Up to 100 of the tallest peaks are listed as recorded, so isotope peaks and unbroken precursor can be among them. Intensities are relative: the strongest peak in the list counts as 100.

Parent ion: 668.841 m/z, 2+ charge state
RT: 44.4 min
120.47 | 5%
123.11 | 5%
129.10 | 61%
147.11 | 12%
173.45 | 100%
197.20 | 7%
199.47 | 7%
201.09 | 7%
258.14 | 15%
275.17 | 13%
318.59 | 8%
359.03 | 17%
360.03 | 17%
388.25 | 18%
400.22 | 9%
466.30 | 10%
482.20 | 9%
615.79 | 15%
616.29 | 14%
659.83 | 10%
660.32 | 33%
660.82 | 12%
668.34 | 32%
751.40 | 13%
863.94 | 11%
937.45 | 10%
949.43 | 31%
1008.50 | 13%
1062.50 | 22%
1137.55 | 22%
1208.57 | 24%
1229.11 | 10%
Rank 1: KAEADAAYEIQK
Confidence: secure, 99%
Modifications: none
Explained intensity: 55%
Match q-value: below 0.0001
Assignments: y_1 147.11 | y_2 275.17 | y_3 388.25 | y_6 751.40 | y_8 937.45 | y_9 1008.50 | y_10 1137.55 | y_11 1208.57 | b_4 400.22 | b_9 949.43 | b_10 1062.50 | y_1-H2O 129.10 | y_2-NH3 258.14 | p-H2O²⁺ 659.83 | p-NH3²⁺ 660.32 | internal AE 201.09 | p-NH3²⁺ iso1 660.82

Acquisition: Conditions of this sample: material: cell lysate; treatment: vehicle (DMSO); time: 4 h. Proteins were digested with trypsin. MS instrument: Orbitrap Fusion.